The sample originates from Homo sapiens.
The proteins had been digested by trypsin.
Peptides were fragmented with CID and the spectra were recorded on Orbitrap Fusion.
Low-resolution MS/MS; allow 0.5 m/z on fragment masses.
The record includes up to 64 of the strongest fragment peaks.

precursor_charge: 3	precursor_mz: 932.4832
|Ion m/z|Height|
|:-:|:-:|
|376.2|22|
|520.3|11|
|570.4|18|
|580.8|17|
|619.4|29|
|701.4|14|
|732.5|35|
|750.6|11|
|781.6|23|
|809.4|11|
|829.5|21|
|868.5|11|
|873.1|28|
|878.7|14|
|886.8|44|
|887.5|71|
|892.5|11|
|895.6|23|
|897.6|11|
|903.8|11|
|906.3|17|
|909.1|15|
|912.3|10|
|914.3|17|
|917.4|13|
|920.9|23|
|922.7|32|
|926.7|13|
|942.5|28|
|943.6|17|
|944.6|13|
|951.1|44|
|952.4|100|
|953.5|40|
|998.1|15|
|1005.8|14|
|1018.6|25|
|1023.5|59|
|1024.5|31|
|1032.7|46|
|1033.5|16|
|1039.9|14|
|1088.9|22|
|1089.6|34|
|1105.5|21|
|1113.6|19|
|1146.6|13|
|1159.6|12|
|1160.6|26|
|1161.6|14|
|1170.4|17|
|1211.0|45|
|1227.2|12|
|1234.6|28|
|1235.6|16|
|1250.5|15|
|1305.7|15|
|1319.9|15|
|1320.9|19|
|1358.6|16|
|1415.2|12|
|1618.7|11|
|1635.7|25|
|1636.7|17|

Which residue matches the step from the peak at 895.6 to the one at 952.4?
The separation is 56.8, consistent with glycine (G) at residue mass 57.0.

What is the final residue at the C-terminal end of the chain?
Lysine (K).

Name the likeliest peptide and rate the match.
[TMT6plex]-NILMQLYEANSEHAGYLNEK[TMT6plex] (99%)

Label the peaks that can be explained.
376.2 is y(1)+, 619.4 is y(3)+, 732.5 is y(4)+, 895.6 is y(5)+, 952.4 is y(6)+, 1023.5 is y(7)+, 1160.6 is y(8)+, 580.8 is y(8)++, 781.6 is y(12)++, 1113.6 is y(17)++, 1170.4 is y(18)++, 570.4 is b(3)+, 701.4 is b(4)+, 829.5 is b(5)+, 942.5 is b(6)+, 1105.5 is b(7)+, 1234.6 is b(8)+, 1305.7 is b(9)+, 1635.7 is b(12)+, 886.8 is b(13)++, 922.7 is b(14)++, 951.1 is b(15)++, 1032.7 is b(16)++, 1088.9 is b(17)++, 1146.6 is b(18)++, 1211.0 is b(19)++, 1358.6 is y(10)-H2O+, 1618.7 is b(12)-NH3+, 809.4 is b(12)-H2O++, 926.7 is precursor-H2O+++, 943.6 is b(6)+ iso1, 953.5 is y(6)+ iso1, 1024.5 is y(7)+ iso1, 1161.6 is y(8)+ iso1, 1235.6 is b(8)+ iso1, 1636.7 is b(12)+ iso1

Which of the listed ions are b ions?
b3, b4, b5, b6, b7, b8, b9, b12, b13, b14, b15, b16, b17, b18 and b19.

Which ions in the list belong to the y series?
y1, y3, y4, y5, y6, y7, y8, y12, y17 and y18.